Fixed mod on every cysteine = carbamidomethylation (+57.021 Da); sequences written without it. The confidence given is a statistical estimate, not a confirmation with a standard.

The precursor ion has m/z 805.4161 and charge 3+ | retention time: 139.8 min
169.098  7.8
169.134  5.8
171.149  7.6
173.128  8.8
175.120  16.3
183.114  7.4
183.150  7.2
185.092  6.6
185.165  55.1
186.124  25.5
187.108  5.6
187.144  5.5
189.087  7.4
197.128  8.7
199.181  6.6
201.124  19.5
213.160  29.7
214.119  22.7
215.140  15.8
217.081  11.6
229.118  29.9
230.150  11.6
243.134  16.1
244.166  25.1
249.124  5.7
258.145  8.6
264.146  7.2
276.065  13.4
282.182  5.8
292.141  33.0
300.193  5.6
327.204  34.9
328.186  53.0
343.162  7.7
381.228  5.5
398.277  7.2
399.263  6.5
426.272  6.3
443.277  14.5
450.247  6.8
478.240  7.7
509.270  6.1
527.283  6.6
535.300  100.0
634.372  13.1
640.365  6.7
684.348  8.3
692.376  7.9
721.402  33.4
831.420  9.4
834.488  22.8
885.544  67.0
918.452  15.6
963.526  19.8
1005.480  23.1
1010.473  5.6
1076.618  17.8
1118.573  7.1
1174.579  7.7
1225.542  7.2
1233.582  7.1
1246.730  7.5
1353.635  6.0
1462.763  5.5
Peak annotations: 535.300: y5; 185.165: a2; 327.204: b3; 721.402: y7; 292.141: internal PGH; 213.160: b2; 244.166: y2; 834.488: y8; 963.526: y9; 1076.618: y10; 634.372: y6; 343.162: internal NVE; 1246.730: y12; 398.277: a4; 1225.542: b11; 426.272: b4; 282.182: internal ISV-H2O; 300.193: internal ISV; 381.228: y3
Proposed sequence: LVNVESYM[+15.9949]TDGILEISVPGHPK
Posterior probability: 0.99
Mass error: +2.7 ppm | Cleavages seen: 13 of 21 | Residues whose order the peaks leave open: L1-V2, E5-D10, P18-G19, P21-K22

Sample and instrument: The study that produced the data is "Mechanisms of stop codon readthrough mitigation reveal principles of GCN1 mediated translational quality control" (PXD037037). The study's record names Caenorhabditis elegans and Homo sapiens. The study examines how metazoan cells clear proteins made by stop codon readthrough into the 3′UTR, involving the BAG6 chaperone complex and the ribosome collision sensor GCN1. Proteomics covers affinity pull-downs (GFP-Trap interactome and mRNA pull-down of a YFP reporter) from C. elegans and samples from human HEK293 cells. Digestion: trypsin. Instrument = Q Exactive HF; fragmentation = HCD.